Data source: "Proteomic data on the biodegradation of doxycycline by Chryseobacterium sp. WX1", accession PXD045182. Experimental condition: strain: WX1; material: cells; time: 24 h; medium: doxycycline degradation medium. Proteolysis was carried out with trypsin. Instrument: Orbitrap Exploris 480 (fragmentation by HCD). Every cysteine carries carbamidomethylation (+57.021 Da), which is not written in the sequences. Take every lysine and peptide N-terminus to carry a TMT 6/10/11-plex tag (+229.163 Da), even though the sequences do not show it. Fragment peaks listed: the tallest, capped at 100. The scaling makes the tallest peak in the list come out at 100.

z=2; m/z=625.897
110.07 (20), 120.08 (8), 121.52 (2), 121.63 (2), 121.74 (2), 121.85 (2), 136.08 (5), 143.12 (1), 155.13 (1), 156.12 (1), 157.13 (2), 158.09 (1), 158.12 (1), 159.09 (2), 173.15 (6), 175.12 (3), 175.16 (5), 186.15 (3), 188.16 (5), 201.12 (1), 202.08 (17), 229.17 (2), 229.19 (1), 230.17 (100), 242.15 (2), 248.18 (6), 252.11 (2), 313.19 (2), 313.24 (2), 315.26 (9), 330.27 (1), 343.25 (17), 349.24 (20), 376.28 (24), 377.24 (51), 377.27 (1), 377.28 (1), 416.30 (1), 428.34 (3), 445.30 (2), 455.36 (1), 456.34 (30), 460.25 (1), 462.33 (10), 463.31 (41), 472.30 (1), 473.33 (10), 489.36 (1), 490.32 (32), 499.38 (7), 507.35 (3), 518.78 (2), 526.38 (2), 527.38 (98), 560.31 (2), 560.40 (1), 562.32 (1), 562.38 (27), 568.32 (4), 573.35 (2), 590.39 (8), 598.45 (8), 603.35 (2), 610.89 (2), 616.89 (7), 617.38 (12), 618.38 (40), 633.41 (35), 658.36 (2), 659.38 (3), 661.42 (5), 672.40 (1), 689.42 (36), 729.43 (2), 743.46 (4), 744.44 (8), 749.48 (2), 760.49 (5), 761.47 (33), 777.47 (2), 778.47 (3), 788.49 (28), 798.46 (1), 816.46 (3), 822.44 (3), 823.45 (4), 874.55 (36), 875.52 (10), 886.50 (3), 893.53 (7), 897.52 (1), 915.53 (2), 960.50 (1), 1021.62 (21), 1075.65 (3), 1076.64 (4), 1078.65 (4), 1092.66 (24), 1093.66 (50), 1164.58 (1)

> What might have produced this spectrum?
{"FLQAVSK": "very high"}

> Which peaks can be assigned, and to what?
376.28: y1+
463.31: y2+
562.38: y3+
633.41: y4+
761.47: y5+
874.55: y6+
377.24: b1+
490.32: b2+
618.38: b3+
689.42: b4+
788.49: b5+
875.52: b6+
445.30: y2-H2O+
743.46: y5-H2O+
744.44: y5-NH3+
349.24: a1+
462.33: a2+
590.39: a3+
661.42: a4+
760.49: a5+
616.89: parent-H2O++
617.38: parent-NH3++
242.15: internal-LQ
313.19: internal-LQA
120.08: Imm-F
230.17: intact tag

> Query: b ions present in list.
b1, b2, b3, b4, b5 and b6.

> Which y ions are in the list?
y1, y2, y3, y4, y5 and y6.